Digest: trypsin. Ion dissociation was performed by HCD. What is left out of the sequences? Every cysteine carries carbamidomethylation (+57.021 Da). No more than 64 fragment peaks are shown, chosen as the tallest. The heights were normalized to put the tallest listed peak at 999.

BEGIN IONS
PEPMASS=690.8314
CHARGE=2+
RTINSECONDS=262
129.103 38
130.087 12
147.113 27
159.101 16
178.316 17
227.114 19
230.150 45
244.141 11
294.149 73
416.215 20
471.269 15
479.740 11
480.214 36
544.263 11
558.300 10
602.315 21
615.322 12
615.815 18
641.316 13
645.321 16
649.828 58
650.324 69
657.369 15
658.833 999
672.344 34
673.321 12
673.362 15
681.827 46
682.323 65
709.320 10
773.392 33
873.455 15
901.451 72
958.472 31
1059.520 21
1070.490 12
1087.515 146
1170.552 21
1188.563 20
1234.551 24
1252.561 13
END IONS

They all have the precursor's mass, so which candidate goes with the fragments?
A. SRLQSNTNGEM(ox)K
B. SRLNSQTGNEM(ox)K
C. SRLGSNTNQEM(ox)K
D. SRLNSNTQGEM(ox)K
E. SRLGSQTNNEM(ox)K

SRLNSNTQGEM(ox)K, labeled D.

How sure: confident
Assigned peaks:
| m/z | ion |
|---|---|
| 129.103 | y1-H2O+ |
| 130.087 | y1-NH3+ |
| 147.113 | y1+ |
| 227.114 | b2-NH3+ |
| 230.150 | y2-CH4SO+ |
| 244.141 | b2+ |
| 294.149 | y2+ |
| 416.215 | y4-CH4SO+ |
| 471.269 | b4+ |
| 479.740 | b9++ |
| 480.214 | y4+ |
| 544.263 | b10++ |
| 558.300 | b5+ |
| 645.321 | y6-CH4SO+ |
| 658.833 | prec-CH4SO++ |
| 672.344 | b6+ |
| 681.827 | prec-H2O++ |
| 682.323 | prec-NH3++ |
| 709.320 | y6+ |
| 773.392 | b7+ |
| 873.455 | a8+ |
| 901.451 | b8+ |
| 958.472 | b9+ |
| 1059.520 | a10+ |
| 1070.490 | b10-NH3+ |
| 1087.515 | b10+ |
| 1170.552 | b11-CH4SO+ |
| 1234.551 | b11+ |